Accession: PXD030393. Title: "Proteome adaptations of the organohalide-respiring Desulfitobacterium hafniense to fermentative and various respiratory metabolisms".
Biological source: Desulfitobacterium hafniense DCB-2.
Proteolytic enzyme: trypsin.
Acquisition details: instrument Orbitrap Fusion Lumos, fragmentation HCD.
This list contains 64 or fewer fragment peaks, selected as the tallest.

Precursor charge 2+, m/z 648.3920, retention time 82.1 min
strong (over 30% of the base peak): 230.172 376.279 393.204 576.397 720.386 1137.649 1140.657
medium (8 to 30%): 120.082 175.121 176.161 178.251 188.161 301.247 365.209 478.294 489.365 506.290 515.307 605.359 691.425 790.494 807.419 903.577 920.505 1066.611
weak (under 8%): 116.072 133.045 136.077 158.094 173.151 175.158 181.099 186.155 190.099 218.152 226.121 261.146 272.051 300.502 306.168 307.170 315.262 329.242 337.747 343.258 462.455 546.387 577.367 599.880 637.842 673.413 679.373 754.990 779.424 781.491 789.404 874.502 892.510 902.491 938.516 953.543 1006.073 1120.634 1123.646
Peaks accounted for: 376.28 y1 +K[TMT6plex], 489.37 y2 +L, 576.40 y3 +S, 691.43 y4 +D, 790.49 y5 +V, 903.58 y6 +I, 393.20 b1 +[TMT6plex]-M[Dioxidation], 506.29 b2 +I, 605.36 b3 +V, 720.39 b4 +D, 807.42 b5 +S, 920.51 b6 +L, 673.41 y4-18, 789.40 b5-18, 902.49 b6-18, 365.21 a1, 478.29 a2, 577.37 a3, 779.42 a5, 892.51 a6, 230.17 cleaved tag
ID: [TMT6plex]-M[Dioxidation]IVDSLK[TMT6plex]
Probability correct: 0.90
Modifications: a TMT 6/10/11-plex tag on the N-terminus, dioxidation on M1 and a TMT 6/10/11-plex tag on K7; Share of listed intensity explained: 64%; Bonds covered: 6 of 6; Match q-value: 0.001; Measured neutral mass: 1294.769 Da